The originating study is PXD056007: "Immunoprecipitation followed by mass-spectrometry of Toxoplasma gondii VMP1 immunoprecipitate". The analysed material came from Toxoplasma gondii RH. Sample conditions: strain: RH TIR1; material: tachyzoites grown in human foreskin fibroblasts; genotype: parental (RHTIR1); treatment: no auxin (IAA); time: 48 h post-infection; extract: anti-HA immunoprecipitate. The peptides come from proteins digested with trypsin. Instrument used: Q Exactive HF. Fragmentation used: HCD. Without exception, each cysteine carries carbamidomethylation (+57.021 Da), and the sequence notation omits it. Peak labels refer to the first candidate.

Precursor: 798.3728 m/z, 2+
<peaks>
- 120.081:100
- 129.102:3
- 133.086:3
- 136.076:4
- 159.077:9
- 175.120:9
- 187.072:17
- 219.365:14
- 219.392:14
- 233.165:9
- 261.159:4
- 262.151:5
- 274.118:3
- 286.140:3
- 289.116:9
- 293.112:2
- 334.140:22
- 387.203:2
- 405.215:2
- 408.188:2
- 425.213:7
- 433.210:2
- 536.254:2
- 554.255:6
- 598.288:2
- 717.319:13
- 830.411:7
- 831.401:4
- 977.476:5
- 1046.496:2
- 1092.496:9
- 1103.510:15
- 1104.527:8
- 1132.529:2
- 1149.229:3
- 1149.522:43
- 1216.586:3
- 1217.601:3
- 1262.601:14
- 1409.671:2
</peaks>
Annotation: imm(F) (120.081), imm(Y) (136.076), a2 (159.077), y1 (175.120), b2 (187.072), internal-FL-CO (233.165), internal-FL (261.159), y2 (262.151), internal-LGS[Formyl] (286.140), internal-YE (293.112), b3 (334.140), y3-NH3 (408.188), y3 (425.213), internal-FLGS[Formyl] (433.210), y4 (554.255), y5 (717.319), y6 (830.411), y7 (977.476), y8 (1092.496), y9 (1149.522), y10 (1262.601), y11 (1409.671)
Match: DAFLGS[Formyl]FLYEYSR
Estimated probability: 90%
Mods: formylation on S6
Monoisotopic mass: 1594.7304 Da
Share of listed intensity explained: 76%
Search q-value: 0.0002
Protein: Albumin (ALB, P02769)
Residues: 347-359
Organism: Bos taurus
Measured neutral mass: 1594.731 Da
Order not fixed by the main ion series: D1-A2